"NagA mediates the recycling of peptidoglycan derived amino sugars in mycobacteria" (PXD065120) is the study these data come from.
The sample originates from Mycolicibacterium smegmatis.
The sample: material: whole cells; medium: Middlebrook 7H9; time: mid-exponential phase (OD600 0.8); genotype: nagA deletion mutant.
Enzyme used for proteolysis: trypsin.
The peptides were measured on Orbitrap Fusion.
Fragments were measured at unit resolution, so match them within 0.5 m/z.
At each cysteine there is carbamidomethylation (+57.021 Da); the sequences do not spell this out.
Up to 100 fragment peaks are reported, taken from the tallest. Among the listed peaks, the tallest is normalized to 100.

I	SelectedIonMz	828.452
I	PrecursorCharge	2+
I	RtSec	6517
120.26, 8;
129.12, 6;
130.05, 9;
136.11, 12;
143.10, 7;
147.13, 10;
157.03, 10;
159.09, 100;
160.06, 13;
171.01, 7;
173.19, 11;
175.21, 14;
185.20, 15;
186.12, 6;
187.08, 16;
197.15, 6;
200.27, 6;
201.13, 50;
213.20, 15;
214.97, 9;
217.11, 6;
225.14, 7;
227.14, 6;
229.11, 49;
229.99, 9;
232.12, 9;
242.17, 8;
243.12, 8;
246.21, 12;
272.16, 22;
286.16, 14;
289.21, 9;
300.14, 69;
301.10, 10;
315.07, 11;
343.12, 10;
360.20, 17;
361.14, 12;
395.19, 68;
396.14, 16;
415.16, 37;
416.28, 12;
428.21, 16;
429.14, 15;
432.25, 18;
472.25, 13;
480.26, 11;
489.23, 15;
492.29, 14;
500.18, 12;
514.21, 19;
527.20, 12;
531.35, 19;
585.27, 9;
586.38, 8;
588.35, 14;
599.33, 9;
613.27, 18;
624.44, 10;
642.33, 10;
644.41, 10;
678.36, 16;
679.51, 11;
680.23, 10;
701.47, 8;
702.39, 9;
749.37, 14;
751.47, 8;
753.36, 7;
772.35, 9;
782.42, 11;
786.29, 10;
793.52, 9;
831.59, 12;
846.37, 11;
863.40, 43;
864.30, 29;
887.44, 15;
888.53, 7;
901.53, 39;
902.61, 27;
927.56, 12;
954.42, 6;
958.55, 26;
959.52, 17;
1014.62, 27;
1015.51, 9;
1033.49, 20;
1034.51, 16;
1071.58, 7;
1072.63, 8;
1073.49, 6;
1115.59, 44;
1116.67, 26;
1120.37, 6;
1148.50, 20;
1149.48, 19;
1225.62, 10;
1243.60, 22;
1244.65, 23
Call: DLALQTLAEIVEQGR
Est. probability: 0.99
Could also be: n/a
Chemical formula: C71H122N20O25
Theoretical neutral mass: 1654.8890 Da
Share of listed intensity explained: 36%
Source protein: DNA polymerase IV (dinB2, I7F7C2)
Protein's organism: Mycolicibacterium smegmatis
Measured neutral mass: 1654.889 Da
Order not shown by the fragments: D1-L2, A8-E9
Explained peaks:
175.21 → y_1
201.13 → a_2
229.11 → b_2
232.12 → y_2
272.16 → a_3
300.14 → b_3
343.12 → y_3-NH3
360.20 → y_3
395.19 → b_4-H2O
396.14 → b_4-H2O isotope
472.25 → y_4-NH3
489.23 → y_4
588.35 → y_5
642.33 → b_6
701.47 → y_6
901.53 → y_8
902.61 → y_8 isotope
1014.62 → y_9
1015.51 → y_9 isotope
1115.59 → y_10
1116.67 → y_10 isotope
1225.62 → y_11-H2O
1243.60 → y_11